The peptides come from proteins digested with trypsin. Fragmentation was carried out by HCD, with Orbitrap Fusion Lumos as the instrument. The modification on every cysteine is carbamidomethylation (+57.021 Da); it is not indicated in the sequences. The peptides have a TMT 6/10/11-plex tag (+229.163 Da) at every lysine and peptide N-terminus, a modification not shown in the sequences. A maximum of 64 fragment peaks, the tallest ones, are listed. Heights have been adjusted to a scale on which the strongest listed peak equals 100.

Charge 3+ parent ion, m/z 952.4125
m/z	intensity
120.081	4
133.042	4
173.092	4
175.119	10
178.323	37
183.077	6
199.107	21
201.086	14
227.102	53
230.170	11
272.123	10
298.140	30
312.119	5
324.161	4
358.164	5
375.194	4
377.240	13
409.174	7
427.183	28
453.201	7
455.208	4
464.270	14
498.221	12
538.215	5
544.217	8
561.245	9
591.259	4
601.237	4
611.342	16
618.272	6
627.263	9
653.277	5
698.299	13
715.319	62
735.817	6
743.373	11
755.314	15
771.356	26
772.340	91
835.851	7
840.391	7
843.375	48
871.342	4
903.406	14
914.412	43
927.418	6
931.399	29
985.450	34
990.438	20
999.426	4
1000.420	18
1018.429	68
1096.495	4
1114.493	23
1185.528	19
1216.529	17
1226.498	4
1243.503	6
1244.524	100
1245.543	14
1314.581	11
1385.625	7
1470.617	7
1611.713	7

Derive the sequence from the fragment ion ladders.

The precursor at m/z 952.4125, charge 3+, has a neutral mass of 2854.216 Da.

Reading the y ions from the C-terminus, with water plus a proton (19.018) as the start:
y1 175.119: +156.101 = R
y(n) 561.245: +386.126 = a gap that this step does not resolve
y(n) 618.272: +57.027 = G
y(n) 715.319: +97.047 = P
y(n) 772.340: +57.021 = G
y(n) 843.375: +71.035 = A
y(n) 914.412: +71.037 = A
y(n) 985.450: +71.038 = A
y(n) 1114.493: +129.043 = E
y(n) 1185.528: +71.035 = A
y(n) 1314.581: +129.053 = E
y(n) 1385.625: +71.044 = A
y(n) 1611.713: +226.088 = perhaps E + P (order unknown)
Taking the last y ion from MH+ leaves 1243.51 = a gap that this step does not resolve

With a proton (1.007) as the starting point, the b ladder from the N-terminus reads:
b1 377.240: +376.233 = F with the terminal +229.16
b2 464.270: +87.030 = S
b3 611.342: +147.072 = F
b5 931.399: +320.057 = tentatively C(+57.02) + C(+57.02)
b6 1018.429: +87.030 = S
b8 1244.524: +226.095 = perhaps E + P (order unknown)
b10 1470.617: +226.093 = perhaps E + P (order unknown)

Sequence with mass gaps: FSF[320.057 Da]S[226.095 Da][226.093 Da]AEAEAAAGPG[386.126 Da]R.

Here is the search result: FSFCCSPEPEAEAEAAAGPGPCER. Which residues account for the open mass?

The gap of 320.057 is C[Carbamidomethyl]C[Carbamidomethyl], calculated 320.061.
The gap of 226.095 is PE, calculated 226.095.
The gap of 226.093 is PE, calculated 226.095.
The gap of 386.126 is PC[Carbamidomethyl]E, calculated 386.126.
The peptide's calculated mass is 2854.220 Da.

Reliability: 99%
Fragment matches:
120.081 → F immonium
133.042 → C(cam) immonium
173.092 → internal EA-CO
175.119 → y1
183.077 → internal EA-H2O
199.107 → internal PE-CO
201.086 → internal EA
227.102 → internal PE
230.170 → intact tag
272.123 → y4-H2O++
298.140 → internal PEA
358.164 → y6++
377.240 → b1
427.183 → internal EPEA
453.201 → internal PEPE
464.270 → b2
498.221 → internal PEAEA
544.217 → y4-NH3
561.245 → y4
601.237 → y5-NH3
611.342 → b3
618.272 → y5
627.263 → internal PEAEAE
653.277 → internal PEPEAE
698.299 → y6-NH3
715.319 → y6
755.314 → y7-NH3
772.340 → y7
843.375 → y8
903.406 → a5
914.412 → y9
931.399 → b5
985.450 → y10
990.438 → a6
1000.420 → b6-H2O
1018.429 → b6
1096.495 → y11-H2O
1114.493 → y11
1185.528 → y12
1216.529 → a8
1244.524 → b8
1314.581 → y13
1385.625 → y14
1470.617 → b10
1611.713 → y16